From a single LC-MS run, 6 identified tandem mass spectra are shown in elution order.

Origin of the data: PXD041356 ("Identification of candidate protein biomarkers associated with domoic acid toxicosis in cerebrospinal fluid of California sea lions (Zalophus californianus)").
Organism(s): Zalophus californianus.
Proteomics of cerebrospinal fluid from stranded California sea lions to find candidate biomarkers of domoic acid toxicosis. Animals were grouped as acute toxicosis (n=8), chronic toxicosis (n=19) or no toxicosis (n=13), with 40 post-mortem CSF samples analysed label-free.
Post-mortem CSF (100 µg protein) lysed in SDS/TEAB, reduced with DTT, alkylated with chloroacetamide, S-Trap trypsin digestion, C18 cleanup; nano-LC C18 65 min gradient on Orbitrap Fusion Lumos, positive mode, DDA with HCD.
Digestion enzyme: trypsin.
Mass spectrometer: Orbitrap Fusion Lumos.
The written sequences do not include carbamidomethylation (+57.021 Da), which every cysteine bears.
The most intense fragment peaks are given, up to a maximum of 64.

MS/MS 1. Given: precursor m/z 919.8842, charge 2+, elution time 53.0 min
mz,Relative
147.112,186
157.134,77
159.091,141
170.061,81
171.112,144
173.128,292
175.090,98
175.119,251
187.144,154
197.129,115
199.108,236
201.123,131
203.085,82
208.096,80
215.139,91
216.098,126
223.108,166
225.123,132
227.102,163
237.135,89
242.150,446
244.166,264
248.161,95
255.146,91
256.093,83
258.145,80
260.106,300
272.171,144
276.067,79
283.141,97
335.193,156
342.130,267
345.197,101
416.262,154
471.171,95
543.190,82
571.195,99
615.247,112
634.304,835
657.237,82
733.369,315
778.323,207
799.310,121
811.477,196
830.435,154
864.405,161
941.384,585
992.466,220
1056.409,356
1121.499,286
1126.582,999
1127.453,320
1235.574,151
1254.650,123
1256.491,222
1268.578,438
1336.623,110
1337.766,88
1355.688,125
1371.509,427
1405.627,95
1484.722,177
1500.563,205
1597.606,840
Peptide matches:
#1 DCASHFEQMAATSMPR, probability 99%
Calculated mass: 1837.7546 Da
Precursor neutral mass: 1837.754 Da
Residues the ladder does not order: D1-C2, A3-S4, A10-M14
Assigned peaks:
y1: 175.12
y2-NH3: 255.15
y2: 272.17
b2: 276.07
b5: 571.20
y7: 733.37
y8: 864.41
y9: 992.47
y10: 1121.50
y11: 1268.58
y12: 1405.63

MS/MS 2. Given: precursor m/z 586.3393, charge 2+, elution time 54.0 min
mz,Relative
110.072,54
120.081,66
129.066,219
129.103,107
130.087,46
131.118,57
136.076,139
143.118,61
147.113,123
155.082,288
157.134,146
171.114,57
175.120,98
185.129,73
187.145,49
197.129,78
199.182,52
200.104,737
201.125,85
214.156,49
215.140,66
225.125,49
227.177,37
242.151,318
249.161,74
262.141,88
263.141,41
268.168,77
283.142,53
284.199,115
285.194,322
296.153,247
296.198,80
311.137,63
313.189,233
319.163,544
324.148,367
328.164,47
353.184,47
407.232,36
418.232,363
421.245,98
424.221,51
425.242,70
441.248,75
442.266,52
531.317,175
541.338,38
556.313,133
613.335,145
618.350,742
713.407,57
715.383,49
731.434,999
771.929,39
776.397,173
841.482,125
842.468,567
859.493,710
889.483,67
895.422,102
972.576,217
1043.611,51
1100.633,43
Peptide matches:
#1 AGALQLSLVGDK, probability 99%
Calculated mass: 1170.6608 Da
Precursor neutral mass: 1170.664 Da
Residues the ladder does not order: none
Assigned peaks:
b2: 129.07
y1-H2O: 129.10
y1-NH3: 130.09
y1: 147.11
int(AL-CO): 157.13
int(AL): 185.13
b3: 200.10
int(LS): 201.13
int(LQ-CO): 214.16
int(LQ): 242.15
y2: 262.14
a4: 285.19
b4: 313.19
y3: 319.16
y4: 418.23
y8-H2O++: 421.25
b5-NH3: 424.22
b5: 441.25
int(LQLS): 442.27
y5: 531.32
y6: 618.35
y7: 731.43
y8-H2O: 841.48
y8-NH3: 842.47
y8: 859.49
y9: 972.58
y10: 1043.61
y11: 1100.63

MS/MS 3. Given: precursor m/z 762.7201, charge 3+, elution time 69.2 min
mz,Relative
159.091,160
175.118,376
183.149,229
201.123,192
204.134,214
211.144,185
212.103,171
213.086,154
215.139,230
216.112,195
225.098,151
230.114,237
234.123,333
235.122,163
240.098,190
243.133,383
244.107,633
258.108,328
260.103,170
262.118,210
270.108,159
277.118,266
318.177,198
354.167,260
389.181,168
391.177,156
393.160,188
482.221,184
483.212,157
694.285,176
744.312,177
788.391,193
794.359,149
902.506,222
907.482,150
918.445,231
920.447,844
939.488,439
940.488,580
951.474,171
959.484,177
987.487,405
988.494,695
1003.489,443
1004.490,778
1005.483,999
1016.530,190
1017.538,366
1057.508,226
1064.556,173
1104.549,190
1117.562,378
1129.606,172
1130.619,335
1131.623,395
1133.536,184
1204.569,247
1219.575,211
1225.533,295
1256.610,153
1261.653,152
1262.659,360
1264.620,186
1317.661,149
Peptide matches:
#1 QELEIQEVLFHPDYNINGK, probability 90%
Calculated mass: 2285.1328 Da
Precursor neutral mass: 2285.138 Da
Residues the ladder does not order: Q1-E2, L3-V8, P12-I16, G18-K19
Assigned peaks:
y2: 204.13
a2: 230.11
b2-H2O: 240.10
b2: 258.11
y3: 318.18
b3-NH3: 354.17
b4-H2O: 482.22
b4-NH3: 483.21
y8: 920.45
b8-H2O: 951.47
y9: 1057.51
b9-H2O: 1064.56
y10: 1204.57
y11: 1317.66

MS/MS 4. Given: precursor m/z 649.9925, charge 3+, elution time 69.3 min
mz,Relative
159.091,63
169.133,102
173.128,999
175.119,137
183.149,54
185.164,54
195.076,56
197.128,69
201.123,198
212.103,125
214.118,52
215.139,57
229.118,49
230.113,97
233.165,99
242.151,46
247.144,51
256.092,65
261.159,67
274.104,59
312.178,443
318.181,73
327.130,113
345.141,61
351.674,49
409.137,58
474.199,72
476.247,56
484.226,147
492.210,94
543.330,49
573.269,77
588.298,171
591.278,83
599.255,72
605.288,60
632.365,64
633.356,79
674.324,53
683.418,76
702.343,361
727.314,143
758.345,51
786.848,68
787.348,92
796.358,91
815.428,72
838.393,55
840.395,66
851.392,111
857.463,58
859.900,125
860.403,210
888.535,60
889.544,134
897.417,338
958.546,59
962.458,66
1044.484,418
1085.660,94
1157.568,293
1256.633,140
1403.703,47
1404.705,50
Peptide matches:
#1 TVDGTAFVIFGIQDGDHR, probability 99%
Calculated mass: 1946.9486 Da
Precursor neutral mass: 1946.956 Da
Residues the ladder does not order: T1-V2, D3-A6, G15-D16
Assigned peaks:
a2: 173.13
y1: 175.12
b2: 201.12
int(GTA-H2O): 212.10
int(GTA): 230.11
int(IF-CO): 233.17
int(IQ): 242.15
int(FV): 247.14
int(DGT-H2O): 256.09
int(IF): 261.16
int(DGT): 274.10
y2: 312.18
int(AFV): 318.18
int(DGTA): 345.14
y4: 484.23
y5: 599.26
y6: 727.31
y7: 840.40
y8: 897.42
y9: 1044.48
y10: 1157.57
y11: 1256.63
y12: 1403.70
y12 isotope: 1404.71

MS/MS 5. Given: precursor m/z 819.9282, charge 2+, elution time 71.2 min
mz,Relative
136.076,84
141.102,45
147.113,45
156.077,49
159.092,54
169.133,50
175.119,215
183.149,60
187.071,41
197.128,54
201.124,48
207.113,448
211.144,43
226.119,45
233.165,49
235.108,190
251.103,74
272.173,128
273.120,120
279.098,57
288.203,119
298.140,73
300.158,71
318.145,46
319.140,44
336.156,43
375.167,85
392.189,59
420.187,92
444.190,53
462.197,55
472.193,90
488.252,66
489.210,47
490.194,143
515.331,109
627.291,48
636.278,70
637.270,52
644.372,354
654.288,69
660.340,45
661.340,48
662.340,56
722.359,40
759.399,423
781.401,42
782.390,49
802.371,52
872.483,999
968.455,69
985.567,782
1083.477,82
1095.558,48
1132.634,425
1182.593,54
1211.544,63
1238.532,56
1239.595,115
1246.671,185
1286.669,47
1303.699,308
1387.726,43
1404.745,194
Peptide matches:
#1 SFTGNFIIDENILR, probability 99%
Calculated mass: 1637.8413 Da
Precursor neutral mass: 1637.842 Da
Residues the ladder does not order: S1-F2, N11-I12
Assigned peaks:
y1: 175.12
a2: 207.11
b2: 235.11
int(TGN): 273.12
y2: 288.20
b3-H2O: 318.15
int(GNF): 319.14
b3: 336.16
b4-H2O: 375.17
int(FTGN): 420.19
b5-H2O: 489.21
b5-NH3: 490.19
y4: 515.33
b6-H2O: 636.28
y5: 644.37
b6: 654.29
y6: 759.40
y7: 872.48
y8: 985.57
y9: 1132.63
y10: 1246.67
y11-NH3: 1286.67
y11: 1303.70
y12-NH3: 1387.73
y12: 1404.75

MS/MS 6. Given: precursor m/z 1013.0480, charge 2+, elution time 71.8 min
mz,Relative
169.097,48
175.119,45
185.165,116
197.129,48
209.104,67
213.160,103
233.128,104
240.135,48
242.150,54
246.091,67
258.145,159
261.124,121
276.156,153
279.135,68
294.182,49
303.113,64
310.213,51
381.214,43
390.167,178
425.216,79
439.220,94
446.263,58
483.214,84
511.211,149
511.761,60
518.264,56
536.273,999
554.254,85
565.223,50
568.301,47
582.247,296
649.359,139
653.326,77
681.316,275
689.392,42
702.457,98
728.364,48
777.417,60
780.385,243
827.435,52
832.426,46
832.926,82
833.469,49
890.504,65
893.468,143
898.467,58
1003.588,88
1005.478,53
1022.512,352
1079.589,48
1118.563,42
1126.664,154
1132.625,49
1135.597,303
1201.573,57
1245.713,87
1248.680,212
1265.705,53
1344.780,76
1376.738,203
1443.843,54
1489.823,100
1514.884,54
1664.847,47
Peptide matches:
#1 NMGAHAVVLELLQIPYEK, probability 99%
Calculated mass: 2024.0765 Da
Precursor neutral mass: 2024.081 Da
Residues the ladder does not order: N1-M2, A4-H5, E17-K18
Assigned peaks:
int(VL-CO): 185.17
int(AH): 209.10
int(VL): 213.16
int(PY-CO): 233.13
int(LQ): 242.15
b2: 246.09
y2-H2O: 258.15
int(PY): 261.12
y2: 276.16
b3: 303.11
int(PYE): 390.17
y3: 439.22
a5: 483.21
b5: 511.21
b10++: 511.76
y4-H2O: 518.26
y4: 536.27
a6: 554.25
b6-NH3: 565.22
b11++: 568.30
b6: 582.25
y5: 649.36
b7: 681.32
y6: 777.42
b8: 780.39
y7: 890.50
b9: 893.47
y8: 1003.59
b10-NH3: 1005.48
b10: 1022.51
b11-NH3: 1118.56
y9: 1132.63
b11: 1135.60
y10: 1245.71
b12: 1248.68
y11: 1344.78
b13: 1376.74
y12: 1443.84
b14: 1489.82
y13: 1514.88